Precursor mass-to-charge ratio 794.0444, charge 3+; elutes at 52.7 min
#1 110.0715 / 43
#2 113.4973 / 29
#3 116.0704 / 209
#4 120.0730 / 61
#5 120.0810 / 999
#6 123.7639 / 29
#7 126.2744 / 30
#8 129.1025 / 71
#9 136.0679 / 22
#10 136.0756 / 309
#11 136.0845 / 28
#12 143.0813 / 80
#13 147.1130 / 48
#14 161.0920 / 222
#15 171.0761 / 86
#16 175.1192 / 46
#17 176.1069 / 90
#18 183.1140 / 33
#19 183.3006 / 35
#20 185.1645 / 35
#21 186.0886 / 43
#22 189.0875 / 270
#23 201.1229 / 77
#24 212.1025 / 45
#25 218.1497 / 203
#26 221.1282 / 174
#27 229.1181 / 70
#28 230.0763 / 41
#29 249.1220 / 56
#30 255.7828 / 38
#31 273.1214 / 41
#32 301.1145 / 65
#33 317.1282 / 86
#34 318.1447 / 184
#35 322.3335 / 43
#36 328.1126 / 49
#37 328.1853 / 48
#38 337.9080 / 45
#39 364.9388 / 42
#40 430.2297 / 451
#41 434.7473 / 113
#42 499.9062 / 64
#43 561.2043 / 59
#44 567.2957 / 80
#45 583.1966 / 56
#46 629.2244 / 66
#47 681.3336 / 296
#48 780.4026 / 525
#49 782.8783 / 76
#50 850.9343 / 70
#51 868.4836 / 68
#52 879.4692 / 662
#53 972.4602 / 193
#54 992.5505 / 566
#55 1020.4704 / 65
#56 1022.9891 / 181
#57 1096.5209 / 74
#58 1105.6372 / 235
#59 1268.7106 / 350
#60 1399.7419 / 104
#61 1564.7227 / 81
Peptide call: STFTDEDNAMYLLVVNHPDAK (99%)
Molecular formula: C104H158N26O36S
Theoretical neutral mass: 2379.1053 Da
Share of listed intensity explained: 78%
Protein: Serum paraoxonase/arylesterase 1 (PON1, P27169)
Precursor neutral mass: 2379.111 Da
Order taken from the database: S1-T2, D5-A9, P18-D19
Peak labels: 110.0715 -> imm. H; 120.0810 -> imm. F; 129.1025 -> y1-18; 136.0756 -> imm. Y; 147.1130 -> y1; 161.0920 -> a2; 171.0761 -> b2-18; 186.0886 -> internal-NA; 189.0875 -> b2; 201.1229 -> y2-17; 218.1497 -> y2; 221.1282 -> internal-TF-28; 230.0763 -> internal-DN; 249.1220 -> internal-TF; 301.1145 -> internal-DNA; 317.1282 -> internal-NAM; 318.1447 -> b3-18; 430.2297 -> y4; 567.2957 -> y5; 681.3336 -> y6; 780.4026 -> y7; 879.4692 -> y8; 972.4602 -> y17^2+; 992.5505 -> y9; 1022.9891 -> y18^2+; 1096.5209 -> y19^2+; 1105.6372 -> y10; 1268.7106 -> y11; 1399.7419 -> y12

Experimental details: Source organism: Homo sapiens. Peptides were fragmented with HCD.